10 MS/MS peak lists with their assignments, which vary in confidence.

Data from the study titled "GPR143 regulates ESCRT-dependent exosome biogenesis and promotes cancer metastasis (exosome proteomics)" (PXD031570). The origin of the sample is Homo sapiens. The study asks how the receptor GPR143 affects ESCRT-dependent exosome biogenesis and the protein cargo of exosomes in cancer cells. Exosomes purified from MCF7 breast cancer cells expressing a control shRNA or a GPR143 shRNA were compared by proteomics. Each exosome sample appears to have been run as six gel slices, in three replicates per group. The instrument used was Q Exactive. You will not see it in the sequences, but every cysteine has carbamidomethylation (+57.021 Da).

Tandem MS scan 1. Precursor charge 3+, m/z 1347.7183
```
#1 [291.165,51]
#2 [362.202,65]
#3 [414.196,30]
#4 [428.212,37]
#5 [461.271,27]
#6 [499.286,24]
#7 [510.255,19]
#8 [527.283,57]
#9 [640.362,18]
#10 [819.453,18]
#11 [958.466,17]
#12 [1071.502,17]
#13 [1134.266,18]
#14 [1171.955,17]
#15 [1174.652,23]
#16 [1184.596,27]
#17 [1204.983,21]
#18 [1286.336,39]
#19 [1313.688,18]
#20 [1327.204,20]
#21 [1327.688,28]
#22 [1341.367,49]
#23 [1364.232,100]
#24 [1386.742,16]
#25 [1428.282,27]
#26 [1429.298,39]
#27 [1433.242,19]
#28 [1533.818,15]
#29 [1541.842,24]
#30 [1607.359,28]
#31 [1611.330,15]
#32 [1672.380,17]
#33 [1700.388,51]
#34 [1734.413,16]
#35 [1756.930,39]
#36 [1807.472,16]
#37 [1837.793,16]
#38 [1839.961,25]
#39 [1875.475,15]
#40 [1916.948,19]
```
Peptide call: not identified

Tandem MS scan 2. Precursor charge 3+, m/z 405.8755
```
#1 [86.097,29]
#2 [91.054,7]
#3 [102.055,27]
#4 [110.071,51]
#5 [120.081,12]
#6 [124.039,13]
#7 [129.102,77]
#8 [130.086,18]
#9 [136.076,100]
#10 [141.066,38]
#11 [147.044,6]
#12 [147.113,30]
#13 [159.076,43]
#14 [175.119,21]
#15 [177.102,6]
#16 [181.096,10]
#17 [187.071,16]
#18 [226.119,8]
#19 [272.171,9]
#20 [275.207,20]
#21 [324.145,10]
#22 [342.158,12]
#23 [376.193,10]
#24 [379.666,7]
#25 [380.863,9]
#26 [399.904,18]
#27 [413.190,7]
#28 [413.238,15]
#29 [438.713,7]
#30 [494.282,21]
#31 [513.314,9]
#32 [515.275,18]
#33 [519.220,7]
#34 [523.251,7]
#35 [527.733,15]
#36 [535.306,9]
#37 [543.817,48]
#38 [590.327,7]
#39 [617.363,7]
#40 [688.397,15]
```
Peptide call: no reliable match

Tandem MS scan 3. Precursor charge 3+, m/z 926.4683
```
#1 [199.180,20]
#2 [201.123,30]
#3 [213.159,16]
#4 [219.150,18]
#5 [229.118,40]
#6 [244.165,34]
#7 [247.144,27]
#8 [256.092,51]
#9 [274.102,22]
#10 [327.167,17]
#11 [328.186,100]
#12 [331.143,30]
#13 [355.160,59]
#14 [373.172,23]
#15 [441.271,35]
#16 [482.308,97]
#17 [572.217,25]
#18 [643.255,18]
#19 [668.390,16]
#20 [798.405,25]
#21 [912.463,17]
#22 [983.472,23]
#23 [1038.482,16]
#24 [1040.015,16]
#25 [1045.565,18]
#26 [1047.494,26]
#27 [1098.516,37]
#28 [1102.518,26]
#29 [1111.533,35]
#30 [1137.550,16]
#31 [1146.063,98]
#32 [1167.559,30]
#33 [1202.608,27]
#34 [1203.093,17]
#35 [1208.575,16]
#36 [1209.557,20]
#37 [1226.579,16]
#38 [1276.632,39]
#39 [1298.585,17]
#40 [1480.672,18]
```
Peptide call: no confident match

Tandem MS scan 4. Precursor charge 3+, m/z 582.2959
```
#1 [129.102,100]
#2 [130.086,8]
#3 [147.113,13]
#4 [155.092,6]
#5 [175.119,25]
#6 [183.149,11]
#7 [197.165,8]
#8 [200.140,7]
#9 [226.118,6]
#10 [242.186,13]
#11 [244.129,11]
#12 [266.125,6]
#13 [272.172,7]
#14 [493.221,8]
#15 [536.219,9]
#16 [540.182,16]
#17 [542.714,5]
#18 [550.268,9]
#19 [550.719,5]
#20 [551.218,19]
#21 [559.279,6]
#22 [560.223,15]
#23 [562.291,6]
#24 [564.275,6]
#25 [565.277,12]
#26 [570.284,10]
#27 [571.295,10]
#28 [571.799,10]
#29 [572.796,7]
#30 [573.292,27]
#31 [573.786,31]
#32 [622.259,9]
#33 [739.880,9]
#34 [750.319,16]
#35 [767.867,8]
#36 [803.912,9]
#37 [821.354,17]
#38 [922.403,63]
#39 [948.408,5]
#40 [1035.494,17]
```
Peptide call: unknown

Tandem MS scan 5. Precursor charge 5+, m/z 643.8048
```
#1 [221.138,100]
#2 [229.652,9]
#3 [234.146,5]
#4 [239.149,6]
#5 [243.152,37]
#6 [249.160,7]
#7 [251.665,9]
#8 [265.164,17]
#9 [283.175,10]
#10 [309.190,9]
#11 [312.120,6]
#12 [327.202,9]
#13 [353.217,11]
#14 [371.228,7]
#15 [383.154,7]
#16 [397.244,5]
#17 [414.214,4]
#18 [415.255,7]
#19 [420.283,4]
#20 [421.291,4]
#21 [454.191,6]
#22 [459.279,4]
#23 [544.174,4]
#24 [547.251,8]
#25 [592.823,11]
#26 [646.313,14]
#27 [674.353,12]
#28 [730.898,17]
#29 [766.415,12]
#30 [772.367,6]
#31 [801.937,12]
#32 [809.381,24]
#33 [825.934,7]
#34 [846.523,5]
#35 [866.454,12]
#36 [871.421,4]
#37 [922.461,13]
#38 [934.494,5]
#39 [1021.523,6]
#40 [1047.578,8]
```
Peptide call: none found

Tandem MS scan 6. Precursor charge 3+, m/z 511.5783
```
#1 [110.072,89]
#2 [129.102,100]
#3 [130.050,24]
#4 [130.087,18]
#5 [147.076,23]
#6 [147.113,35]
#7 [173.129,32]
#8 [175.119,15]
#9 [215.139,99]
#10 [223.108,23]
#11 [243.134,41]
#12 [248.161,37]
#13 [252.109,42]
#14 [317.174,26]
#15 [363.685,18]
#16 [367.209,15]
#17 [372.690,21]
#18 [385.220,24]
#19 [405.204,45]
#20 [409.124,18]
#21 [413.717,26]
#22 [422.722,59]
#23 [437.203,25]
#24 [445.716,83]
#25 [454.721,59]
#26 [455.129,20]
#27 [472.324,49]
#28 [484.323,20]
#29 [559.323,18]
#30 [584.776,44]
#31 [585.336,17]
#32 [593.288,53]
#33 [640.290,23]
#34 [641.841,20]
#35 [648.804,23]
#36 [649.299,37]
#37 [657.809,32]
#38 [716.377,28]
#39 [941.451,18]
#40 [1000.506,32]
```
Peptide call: none found

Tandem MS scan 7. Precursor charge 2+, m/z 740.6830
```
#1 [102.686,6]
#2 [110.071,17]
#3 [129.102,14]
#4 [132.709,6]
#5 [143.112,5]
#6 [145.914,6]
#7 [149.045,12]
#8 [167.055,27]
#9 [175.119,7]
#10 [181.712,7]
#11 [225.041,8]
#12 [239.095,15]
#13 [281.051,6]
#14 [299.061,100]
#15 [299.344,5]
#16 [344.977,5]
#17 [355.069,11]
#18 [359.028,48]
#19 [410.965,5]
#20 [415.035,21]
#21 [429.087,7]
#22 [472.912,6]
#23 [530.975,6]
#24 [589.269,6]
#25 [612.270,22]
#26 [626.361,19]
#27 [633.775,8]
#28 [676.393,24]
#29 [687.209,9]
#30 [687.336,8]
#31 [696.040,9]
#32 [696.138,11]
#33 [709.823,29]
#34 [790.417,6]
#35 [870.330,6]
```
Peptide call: not identified

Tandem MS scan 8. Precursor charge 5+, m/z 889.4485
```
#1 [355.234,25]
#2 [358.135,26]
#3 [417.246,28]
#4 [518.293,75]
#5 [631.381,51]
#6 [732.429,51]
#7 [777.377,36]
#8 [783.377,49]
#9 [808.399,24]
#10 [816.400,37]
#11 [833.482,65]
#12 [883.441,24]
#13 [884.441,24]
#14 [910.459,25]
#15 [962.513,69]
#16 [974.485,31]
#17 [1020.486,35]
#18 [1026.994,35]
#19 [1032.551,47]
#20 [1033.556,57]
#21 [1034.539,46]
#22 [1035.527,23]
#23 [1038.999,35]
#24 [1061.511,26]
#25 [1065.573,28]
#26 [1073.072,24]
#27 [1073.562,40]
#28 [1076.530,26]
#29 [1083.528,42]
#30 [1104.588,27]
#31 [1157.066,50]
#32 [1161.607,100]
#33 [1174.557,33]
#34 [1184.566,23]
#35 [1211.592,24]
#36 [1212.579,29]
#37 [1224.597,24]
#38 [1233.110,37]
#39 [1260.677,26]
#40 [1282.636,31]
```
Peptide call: no reliable match

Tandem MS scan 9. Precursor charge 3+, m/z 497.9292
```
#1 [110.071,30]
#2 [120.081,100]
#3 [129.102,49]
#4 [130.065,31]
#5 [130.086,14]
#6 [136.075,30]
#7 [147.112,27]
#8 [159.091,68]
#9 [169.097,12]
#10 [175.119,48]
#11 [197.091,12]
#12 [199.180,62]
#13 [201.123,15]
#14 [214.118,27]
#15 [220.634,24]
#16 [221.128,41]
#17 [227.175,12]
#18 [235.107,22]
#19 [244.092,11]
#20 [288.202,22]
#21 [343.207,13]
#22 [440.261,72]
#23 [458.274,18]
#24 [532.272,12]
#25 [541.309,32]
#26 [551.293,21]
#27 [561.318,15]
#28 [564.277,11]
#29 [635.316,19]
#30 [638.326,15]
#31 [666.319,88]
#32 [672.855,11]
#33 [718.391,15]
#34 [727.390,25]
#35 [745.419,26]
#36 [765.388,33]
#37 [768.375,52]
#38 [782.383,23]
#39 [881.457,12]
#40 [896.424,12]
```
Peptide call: unidentified

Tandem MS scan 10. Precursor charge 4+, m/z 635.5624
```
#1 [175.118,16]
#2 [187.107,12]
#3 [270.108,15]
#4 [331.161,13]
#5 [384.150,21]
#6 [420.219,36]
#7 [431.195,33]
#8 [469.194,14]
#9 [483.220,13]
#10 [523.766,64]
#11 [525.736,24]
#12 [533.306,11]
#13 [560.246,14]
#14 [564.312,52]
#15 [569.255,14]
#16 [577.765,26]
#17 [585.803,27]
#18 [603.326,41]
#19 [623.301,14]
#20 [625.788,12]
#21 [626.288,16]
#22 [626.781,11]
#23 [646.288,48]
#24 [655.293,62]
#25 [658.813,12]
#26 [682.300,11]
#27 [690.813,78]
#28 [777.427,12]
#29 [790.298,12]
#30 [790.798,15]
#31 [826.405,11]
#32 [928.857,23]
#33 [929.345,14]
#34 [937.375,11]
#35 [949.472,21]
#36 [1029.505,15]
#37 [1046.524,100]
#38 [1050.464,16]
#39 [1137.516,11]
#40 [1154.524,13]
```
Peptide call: unassigned